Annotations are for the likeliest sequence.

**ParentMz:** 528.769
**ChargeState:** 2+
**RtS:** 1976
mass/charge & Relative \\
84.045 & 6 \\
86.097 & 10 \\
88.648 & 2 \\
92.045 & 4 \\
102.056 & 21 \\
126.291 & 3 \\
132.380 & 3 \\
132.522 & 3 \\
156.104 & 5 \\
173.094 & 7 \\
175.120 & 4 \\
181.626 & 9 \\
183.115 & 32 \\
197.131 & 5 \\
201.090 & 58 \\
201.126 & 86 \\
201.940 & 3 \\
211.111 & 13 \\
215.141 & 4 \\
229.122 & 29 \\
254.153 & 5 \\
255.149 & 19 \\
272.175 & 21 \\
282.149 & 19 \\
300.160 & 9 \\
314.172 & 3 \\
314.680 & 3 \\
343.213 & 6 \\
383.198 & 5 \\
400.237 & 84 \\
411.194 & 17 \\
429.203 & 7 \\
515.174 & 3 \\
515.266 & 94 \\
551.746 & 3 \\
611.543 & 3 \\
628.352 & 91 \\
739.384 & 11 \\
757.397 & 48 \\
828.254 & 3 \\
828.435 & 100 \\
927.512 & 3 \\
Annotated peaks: y1 175.120; y2 272.175; y3 343.213; y4 400.237; y5 515.266; y6 628.352; y6 2+ 314.680; y7 757.397; y8 828.435; y9 927.512; b2 229.122; b3 300.160; b4 429.203; y2-NH3 255.149; y7-H2O 739.384; b2-H2O 211.111; b3-H2O 282.149; b4-H2O 411.194; a1 102.056; a2 201.126; int. AE-CO 173.094; int. AE 201.090; immonium E-H2O 84.045; immonium L/I 86.097
Rank 1: EVAEIDGAPR, very high, 99%
Modifications: none; Elemental formula: C44H73N13O17; Monoisotopic mass: 1055.5247 Da; Matched intensity: 89%; Cleavages seen: 9 of 9; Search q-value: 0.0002; From protein: Thiamine thiazole synthase, chloroplastic (THI1, Q38814); Position in protein: 286-295; Taxon: Arabidopsis thaliana; Neutral mass: 1055.523 Da; Order not shown by the fragments: none

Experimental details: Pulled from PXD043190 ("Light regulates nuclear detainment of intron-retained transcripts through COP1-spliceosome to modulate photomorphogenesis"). Organism(s): Arabidopsis thaliana. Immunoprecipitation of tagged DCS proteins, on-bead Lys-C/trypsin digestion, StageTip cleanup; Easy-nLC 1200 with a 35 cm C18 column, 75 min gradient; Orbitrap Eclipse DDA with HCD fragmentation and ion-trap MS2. The protein sample was treated with trypsin for digestion. MS/MS fragmentation: HCD.